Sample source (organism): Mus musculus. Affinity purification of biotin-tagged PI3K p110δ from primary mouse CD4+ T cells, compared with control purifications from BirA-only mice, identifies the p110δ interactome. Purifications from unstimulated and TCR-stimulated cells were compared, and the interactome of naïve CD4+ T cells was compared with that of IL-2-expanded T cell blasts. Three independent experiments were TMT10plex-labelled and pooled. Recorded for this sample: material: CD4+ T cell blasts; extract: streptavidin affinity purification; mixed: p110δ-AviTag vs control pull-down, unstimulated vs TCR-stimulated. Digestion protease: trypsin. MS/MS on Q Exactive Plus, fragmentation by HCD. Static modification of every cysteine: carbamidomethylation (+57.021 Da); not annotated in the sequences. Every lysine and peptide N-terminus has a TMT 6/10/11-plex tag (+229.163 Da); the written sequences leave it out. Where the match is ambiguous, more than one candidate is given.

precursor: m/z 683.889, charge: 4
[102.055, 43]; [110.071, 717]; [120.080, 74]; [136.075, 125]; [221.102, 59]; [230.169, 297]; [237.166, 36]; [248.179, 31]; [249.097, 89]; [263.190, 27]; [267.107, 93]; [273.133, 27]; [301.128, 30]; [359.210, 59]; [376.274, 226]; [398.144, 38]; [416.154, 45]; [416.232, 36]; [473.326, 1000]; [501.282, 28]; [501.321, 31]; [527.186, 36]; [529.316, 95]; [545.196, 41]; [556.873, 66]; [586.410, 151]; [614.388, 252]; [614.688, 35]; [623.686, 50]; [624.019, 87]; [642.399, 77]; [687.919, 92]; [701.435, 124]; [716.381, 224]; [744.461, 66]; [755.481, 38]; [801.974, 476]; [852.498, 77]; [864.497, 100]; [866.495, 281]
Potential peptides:
* EGILIKDFLDEHYDIPK 0.99
Modified residues: only the fixed ones
Molecular formula: C119[13C]12H205N24[15N]3O35
Calculated mass: 2731.5405 Da
Stretches of unproven order: none
Peak labels: 102.055: E immonium | 110.071: H immonium | 120.080: F immonium | 136.075: Y immonium | 230.169: cleaved tag | 237.166: y2^2+ | 249.097: internal-EH-H2O | 267.107: internal-EH | 273.133: internal-HY-CO | 301.128: internal-HY | 359.210: b1 | 376.274: y1 | 416.154: internal-HYD | 416.232: b2 | 473.326: y2 | 501.282: y6^2+ | 501.321: a3 | 529.316: b3 | 545.196: internal-DEHY | 556.873: b6^2+ | 586.410: y3 | 614.388: b7^2+ | 623.686: b12^3+ | 624.019: b12^3+ 13C | 642.399: b4 | 687.919: b8^2+ | 701.435: y4 | 716.381: b14^3+ | 744.461: b9^2+ | 755.481: b5 | 801.974: b10^2+ | 864.497: y5 | 866.495: b11^2+